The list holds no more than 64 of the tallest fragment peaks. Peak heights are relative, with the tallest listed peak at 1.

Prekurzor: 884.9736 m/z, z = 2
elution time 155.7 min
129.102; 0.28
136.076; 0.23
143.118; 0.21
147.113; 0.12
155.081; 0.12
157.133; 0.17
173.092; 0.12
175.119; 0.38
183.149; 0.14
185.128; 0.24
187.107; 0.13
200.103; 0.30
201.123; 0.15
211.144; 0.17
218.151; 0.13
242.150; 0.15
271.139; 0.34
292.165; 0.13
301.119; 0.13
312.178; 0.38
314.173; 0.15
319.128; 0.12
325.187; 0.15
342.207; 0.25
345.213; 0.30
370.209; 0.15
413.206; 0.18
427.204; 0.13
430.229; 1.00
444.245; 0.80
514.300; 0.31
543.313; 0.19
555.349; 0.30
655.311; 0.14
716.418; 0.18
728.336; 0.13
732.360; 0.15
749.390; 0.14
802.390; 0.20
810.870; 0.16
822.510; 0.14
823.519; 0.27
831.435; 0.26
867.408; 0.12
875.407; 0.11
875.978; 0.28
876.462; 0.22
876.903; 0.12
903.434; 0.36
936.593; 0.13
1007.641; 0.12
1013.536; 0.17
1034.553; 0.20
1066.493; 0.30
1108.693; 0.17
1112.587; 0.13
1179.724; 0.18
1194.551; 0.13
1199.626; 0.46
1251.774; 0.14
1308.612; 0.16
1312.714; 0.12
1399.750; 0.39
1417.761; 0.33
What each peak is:
mz,ion
444.245,y4
1199.626,y11
1399.750,y13
271.139,b3
200.103,b2
129.102,y1-H2O
875.978,parent-H2O 2+
876.462,parent-NH3 2+
543.313,y5
1013.536,y9
325.187,int QVP
370.209,b4
201.123,y2-NH3
242.150,int AAV
1112.587,y10
218.151,y2
147.113,y1
1312.714,y12
Hits:
1) QAAVSISVNDLQVPEAK (confidence 0.98)
Mods: none | Theoretical neutral mass: 1767.9367 Da | Precursor mass error: -2.3 ppm | Share of listed intensity explained: 32% | Cleavages seen: 11 of 16 | Observed mass: 1767.933 Da

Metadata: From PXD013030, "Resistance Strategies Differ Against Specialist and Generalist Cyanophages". Sample details: organism: Synechococcus; treatment: cyanophage infection. Protease used: trypsin. The instrument was Q Exactive, and the fragmentation method was HCD.